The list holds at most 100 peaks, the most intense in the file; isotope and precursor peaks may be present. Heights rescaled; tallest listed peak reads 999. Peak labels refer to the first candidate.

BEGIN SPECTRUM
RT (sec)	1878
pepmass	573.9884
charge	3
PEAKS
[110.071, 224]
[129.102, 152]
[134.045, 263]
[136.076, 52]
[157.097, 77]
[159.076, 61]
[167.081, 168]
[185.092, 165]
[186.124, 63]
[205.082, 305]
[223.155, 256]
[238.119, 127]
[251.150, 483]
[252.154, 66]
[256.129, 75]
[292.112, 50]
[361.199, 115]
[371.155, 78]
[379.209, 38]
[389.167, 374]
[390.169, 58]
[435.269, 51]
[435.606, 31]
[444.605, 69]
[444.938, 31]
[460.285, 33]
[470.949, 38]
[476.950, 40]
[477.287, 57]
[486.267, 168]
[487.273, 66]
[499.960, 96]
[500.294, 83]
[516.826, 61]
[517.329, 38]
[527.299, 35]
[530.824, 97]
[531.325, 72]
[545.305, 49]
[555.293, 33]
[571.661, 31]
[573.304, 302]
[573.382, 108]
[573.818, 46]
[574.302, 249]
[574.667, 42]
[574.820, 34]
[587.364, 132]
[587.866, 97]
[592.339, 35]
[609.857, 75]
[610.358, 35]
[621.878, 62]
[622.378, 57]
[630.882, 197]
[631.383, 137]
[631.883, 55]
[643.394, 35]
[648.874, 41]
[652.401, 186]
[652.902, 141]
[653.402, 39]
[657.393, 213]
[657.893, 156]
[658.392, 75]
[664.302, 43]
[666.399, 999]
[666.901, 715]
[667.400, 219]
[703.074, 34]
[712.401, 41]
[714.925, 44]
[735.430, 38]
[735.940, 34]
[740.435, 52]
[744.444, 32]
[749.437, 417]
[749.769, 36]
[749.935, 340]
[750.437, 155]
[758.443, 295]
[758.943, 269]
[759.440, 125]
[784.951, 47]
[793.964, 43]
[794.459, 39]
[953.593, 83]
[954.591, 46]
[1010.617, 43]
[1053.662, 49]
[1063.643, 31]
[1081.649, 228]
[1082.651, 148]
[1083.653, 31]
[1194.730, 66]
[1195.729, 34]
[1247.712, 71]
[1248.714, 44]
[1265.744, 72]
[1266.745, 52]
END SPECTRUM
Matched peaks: y1 +D at 134.05 | y2 +A at 205.08 | y3 +S at 292.11 | y4 +P at 389.17 | b2 +HL at 251.15 | b3 +Q at 379.21 | b10++ at 530.82 | b11++ +I at 587.36 | b12++ +S at 630.88 | b13++ +A at 666.40 | b14++ +P at 714.93 | b15++ +S at 758.44 | b16++ +A at 793.96 | y4-H2O at 371.16 | b3-H2O at 361.20 | b12-H2O++ at 621.88 | b13-H2O++ at 657.39 | b15-H2O++ at 749.44 | b16-H2O++ at 784.95 | a2 at 223.16 | PS-CO internal at 157.10 | SA internal at 159.08 | PS-H2O internal at 167.08 | PS internal at 185.09 | SAP-H2O internal at 238.12 | SAP internal at 256.13 | Imm-H at 110.07 | b2 iso1 at 252.15 | y4 iso1 at 390.17 | b10++ iso1 at 531.33 | b11++ iso1 at 587.87 | b12-H2O++ iso1 at 622.38 | b12++ iso1 at 631.38 | b12++ iso2 at 631.88 | b13-H2O++ iso1 at 657.89 | b13-H2O++ iso2 at 658.39 | b13++ iso1 at 666.90 | b13++ iso2 at 667.40 | b15-H2O++ iso1 at 749.94 | b15-H2O++ iso2 at 750.44 | b15++ iso1 at 758.94 | b15++ iso2 at 759.44 | b16++ iso1 at 794.46
Best match: HLQGGAKRVIISAPSAD (0.99)
Modifications: none | Theoretical neutral mass: 1718.9428 Da | Precursor mass error: +0.4 ppm | Explained intensity: 67% | Bonds covered: 9 of 16 | Observed mass: 1718.943 Da | Order not shown by the fragments: H1-L2, G4-I10

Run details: Species listed for the study: Escherichia coli and Homo sapiens. Experimental condition: strain: A549; material: cells. Protease digestion: not performed. Instrument: Orbitrap Exploris 480 (fragmentation by HCD).